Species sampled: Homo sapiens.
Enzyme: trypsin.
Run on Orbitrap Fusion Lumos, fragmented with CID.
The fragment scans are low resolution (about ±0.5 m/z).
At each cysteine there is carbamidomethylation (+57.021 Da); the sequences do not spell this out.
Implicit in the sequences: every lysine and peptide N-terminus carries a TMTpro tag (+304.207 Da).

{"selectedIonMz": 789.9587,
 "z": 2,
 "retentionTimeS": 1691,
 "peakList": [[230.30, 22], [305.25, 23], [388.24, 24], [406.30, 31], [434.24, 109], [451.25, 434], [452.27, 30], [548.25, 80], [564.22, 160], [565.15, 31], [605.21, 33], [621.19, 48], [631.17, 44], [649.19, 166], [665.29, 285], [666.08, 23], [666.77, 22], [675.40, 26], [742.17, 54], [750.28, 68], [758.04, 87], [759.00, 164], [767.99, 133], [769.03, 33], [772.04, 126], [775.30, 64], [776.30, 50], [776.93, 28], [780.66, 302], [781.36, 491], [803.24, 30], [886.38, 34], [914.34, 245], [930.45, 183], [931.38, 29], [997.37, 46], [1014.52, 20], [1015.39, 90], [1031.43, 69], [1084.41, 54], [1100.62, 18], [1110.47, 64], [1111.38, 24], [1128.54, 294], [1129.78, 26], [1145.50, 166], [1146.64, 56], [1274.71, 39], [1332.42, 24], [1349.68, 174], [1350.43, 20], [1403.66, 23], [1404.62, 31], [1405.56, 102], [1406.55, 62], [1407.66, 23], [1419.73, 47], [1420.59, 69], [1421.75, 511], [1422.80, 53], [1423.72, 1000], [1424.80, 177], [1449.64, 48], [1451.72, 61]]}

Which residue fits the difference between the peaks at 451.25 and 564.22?
With a residue mass of 113.08, leucine or isoleucine (L/I) matches the gap of 112.97.

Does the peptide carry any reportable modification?
No, nothing to report.

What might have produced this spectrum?
ENTHQTLK [98%]

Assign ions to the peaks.
451.25 y1; 564.22 y2; 665.29 y3; 930.45 y5; 1031.43 y6; 1145.50 y7; 434.24 b1; 548.25 b2; 649.19 b3; 914.34 b5; 1015.39 b6; 775.30 y4-H2O; 1014.52 y6-NH3; 631.17 b3-H2O; 997.37 b6-H2O; 1110.47 b7-H2O; 621.19 a3; 886.38 a5; 1128.54 b7 or y7-NH3; 780.66 precursor-H2O(2+); 452.27 y1 iso1; 565.15 y2 iso1; 931.38 y5 iso1; 1146.64 y7 iso1

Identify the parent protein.
MICOS complex subunit MIC19 (CHCHD3, Q9NX63), residues 196 to 203.